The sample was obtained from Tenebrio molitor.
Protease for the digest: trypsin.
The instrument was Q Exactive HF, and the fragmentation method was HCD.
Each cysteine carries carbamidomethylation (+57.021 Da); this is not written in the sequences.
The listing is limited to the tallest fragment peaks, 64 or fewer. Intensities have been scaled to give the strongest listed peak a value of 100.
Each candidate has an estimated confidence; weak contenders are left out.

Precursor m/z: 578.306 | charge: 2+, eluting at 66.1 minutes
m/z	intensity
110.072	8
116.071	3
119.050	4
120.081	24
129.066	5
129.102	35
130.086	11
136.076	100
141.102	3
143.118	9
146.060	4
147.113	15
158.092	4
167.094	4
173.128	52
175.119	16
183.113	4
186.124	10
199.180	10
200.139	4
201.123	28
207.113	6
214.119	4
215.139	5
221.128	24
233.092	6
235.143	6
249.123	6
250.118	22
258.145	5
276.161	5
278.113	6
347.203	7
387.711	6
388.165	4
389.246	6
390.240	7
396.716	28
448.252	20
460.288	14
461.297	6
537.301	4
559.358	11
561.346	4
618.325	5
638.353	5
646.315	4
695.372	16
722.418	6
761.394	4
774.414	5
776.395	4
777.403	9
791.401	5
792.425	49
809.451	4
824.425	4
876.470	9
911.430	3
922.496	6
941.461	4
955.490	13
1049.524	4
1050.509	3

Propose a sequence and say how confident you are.
SIYPGTFSGVK (99%)

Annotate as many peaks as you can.
mz,ion
147.113,y1+
537.301,y5+
638.353,y6+
695.372,y7+
792.425,y8+
396.716,y8++
955.490,y9+
201.123,b2+
129.102,y1-H2O+
130.086,y1-NH3+
774.414,y8-H2O+
387.711,y8-H2O++
183.113,b2-H2O+
173.128,a2+
221.128,int(TF-CO)
249.123,int(TF)
120.081,immonium F
136.076,immonium Y
Probably co-isolated: TKHLLDDPSYVATLR (3+, m/z 576.98): y1+ 175.119, y4+ 460.288, y5+ 559.358, y6+ 722.418, y7+ 809.451